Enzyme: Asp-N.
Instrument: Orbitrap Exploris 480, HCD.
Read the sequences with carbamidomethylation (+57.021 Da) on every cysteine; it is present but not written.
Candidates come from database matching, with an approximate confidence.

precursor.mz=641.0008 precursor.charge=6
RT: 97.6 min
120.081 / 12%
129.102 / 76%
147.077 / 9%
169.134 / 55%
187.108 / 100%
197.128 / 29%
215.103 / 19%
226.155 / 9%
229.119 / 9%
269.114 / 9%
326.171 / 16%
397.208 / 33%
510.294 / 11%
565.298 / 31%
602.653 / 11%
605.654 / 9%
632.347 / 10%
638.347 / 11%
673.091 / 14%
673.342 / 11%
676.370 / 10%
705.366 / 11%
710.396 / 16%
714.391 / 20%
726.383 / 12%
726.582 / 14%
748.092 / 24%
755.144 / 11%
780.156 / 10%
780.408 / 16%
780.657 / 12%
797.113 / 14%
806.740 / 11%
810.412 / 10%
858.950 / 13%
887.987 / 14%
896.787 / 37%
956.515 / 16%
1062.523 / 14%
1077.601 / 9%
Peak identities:
y2: 269.11
y5: 565.30
y9: 1077.60
y10++: 632.35
y15++: 887.99
y16++: 956.52
y22+++: 896.79
b2: 215.10
a2: 187.11
PVE internal: 326.17
PVEA internal: 397.21
PVEAL internal: 510.29
Best hit: DVPVEALTTVKPYCNEIHAQAQLWLKRDPKASY - 0.90
Theoretical neutral mass: 3839.9669 Da; Precursor error: -1.5 ppm; Explained intensity: 39%; Stretches of unproven order: D1-V2, P3-K11, P12-I17, A19-L23, L25-D28, P29-A31, S32-Y33